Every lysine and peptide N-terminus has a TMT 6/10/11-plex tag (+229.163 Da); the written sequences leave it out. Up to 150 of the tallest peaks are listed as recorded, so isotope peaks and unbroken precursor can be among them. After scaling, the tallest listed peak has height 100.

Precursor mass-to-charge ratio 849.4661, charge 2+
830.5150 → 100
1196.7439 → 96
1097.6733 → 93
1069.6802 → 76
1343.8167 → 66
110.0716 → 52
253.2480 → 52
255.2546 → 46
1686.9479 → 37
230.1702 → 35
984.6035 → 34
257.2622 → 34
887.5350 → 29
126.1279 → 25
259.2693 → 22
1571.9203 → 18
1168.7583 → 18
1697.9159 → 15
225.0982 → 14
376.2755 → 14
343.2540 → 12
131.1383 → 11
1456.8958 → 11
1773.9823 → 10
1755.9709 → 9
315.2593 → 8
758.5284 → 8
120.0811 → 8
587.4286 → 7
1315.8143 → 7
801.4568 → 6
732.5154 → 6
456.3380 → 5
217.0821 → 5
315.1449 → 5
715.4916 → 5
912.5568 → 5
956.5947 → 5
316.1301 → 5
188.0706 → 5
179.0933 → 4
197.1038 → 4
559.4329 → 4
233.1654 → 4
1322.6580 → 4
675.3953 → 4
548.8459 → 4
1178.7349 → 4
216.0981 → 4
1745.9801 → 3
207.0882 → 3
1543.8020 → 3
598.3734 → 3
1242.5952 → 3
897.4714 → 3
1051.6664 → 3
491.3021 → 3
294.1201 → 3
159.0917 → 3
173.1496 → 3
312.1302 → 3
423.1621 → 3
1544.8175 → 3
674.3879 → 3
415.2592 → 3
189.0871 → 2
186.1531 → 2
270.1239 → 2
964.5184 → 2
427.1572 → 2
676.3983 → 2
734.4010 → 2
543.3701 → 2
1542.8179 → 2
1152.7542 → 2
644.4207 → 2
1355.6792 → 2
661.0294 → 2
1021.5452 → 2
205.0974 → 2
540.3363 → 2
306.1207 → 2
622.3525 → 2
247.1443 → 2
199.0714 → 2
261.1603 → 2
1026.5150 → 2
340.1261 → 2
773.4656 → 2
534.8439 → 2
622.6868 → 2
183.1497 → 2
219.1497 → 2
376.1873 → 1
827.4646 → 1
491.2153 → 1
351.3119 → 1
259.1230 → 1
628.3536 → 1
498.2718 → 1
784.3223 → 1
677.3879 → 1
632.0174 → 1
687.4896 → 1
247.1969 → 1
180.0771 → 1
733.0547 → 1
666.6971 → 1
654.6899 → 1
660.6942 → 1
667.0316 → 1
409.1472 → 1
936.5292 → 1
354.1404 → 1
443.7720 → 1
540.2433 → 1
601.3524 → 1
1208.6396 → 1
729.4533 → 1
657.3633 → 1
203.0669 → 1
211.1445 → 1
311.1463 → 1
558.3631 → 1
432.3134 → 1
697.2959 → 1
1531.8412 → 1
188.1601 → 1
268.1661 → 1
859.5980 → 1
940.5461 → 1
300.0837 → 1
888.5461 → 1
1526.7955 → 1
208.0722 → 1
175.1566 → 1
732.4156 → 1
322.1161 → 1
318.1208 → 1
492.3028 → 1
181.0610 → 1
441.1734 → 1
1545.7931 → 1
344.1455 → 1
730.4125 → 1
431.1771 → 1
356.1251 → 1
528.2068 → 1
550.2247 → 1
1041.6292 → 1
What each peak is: {"376.2755": "y1 +K", "491.3021": "y2 +D", "677.3879": "y3 +W", "734.4010": "y4 +G", "897.4714": "y5 +Y", "1026.5150": "y6 +E", "1242.5952": "y8 +SE", "1355.6792": "y9 +L", "343.2540": "b1 +I", "456.3380": "b2 +L", "543.3701": "b3 +S", "801.4568": "b5 +EE", "964.5184": "b6 +Y", "1021.5452": "b7 +G", "1322.6580": "b9 +WD", "315.2593": "a1", "773.4656": "a5", "936.5292": "a6", "1697.9159": "precursor", "159.0917": "imm W", "230.1702": "intact tag", "126.1279": "reporter", "131.1383": "reporter", "492.3028": "y2 13C"}
Candidate sequences:
1. ILSEEYGWDK [90%]
Modifications: only the fixed ones
Chemical formula: C73[13C]8H122N14[15N]2O23
Calculated mass: 1696.9078 Da
Matched intensity: 14%
Backbone bonds with an ion: 9 of 9

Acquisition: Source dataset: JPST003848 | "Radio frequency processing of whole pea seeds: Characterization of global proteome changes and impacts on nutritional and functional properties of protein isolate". The analysed material came from Lathyrus oleraceus subsp. oleraceus. Experimental condition: material: seed protein isolate. Enzyme used for proteolysis: trypsin. These spectra were measured on Q Exactive.